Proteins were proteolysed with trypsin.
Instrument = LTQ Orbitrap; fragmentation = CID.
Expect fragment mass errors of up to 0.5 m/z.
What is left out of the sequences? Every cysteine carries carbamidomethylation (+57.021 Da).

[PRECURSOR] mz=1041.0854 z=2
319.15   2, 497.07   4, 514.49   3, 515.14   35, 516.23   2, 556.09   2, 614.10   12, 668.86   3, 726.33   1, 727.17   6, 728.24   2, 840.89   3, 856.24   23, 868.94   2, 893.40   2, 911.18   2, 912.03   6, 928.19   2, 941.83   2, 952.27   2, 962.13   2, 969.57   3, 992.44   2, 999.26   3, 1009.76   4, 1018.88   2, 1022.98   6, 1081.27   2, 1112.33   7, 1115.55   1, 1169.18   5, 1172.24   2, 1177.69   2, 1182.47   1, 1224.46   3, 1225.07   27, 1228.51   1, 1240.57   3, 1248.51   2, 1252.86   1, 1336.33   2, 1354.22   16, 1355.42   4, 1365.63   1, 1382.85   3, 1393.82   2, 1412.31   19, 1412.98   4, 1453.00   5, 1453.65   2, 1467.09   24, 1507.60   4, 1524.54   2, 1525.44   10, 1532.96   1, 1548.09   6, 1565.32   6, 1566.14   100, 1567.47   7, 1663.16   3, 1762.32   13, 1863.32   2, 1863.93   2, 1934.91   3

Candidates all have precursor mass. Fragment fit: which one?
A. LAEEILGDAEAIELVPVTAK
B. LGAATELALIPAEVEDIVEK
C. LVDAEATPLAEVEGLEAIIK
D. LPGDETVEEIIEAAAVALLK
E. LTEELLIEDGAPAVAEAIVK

The answer is A. The b and y ion matches total 16 for A, 3 for B, 1 for C, 4 for D and 3 for E.

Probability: 99%
Peak assignments: 319.15 (y3), 497.07 (y5-H2O), 515.14 (y5), 516.23 (y5 iso1), 556.09 (b5), 614.10 (y6), 727.17 (y7), 728.24 (y7 iso1), 856.24 (y8), 912.03 (b9), 969.57 (y9), 1112.33 (b11), 1240.57 (y12), 1336.33 (b13-H2O), 1354.22 (b13), 1412.31 (y14), 1507.60 (y15-H2O), 1525.44 (y15), 1863.93 (b18), 1934.91 (b19)